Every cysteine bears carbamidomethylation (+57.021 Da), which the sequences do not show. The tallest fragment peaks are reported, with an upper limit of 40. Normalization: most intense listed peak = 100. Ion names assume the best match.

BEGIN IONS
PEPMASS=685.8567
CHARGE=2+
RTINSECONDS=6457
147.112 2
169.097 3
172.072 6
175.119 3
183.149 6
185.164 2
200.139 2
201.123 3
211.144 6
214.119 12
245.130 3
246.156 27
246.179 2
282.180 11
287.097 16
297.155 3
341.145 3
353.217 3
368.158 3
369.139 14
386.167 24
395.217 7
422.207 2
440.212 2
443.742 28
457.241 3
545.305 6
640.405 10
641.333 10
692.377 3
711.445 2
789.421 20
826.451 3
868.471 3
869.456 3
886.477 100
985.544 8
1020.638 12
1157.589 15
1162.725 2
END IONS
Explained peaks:
175.119: y1
246.156: y2
545.305: y5
692.377: y6
789.421: y7
395.217: y7²⁺
886.477: y8
443.742: y8²⁺
985.544: y9
1157.589: y11
214.119: b2
386.167: b4
868.471: y8-H2O
869.456: y8-NH3
368.158: b4-H2O
369.139: b4-NH3
172.072: int NG
245.130: int PF
287.097: int NGD
641.333: int PPFLAD
Proposed peptide: VNGDVPPFLADAR
Reliability: 0.99
Mods: none
Chemical formula: C61H95N17O19
Calculated monoisotopic mass: 1369.6990 Da
Explained intensity: 79%
Bond coverage: 8 of 12
Protein match: histidine kinase (phoR, Q6MP47)
Protein's organism: Bdellovibrio bacteriovorus
Measured neutral mass: 1369.699 Da

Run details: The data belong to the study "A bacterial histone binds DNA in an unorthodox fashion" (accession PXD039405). Recorded for this sample: organism: Bdellovibrio bacteriovorus; material: cells; extract: whole cell extract; method: Q Exactive, HCD, 120 min gradient. Digested with trypsin. Spectra were acquired by HCD fragmentation.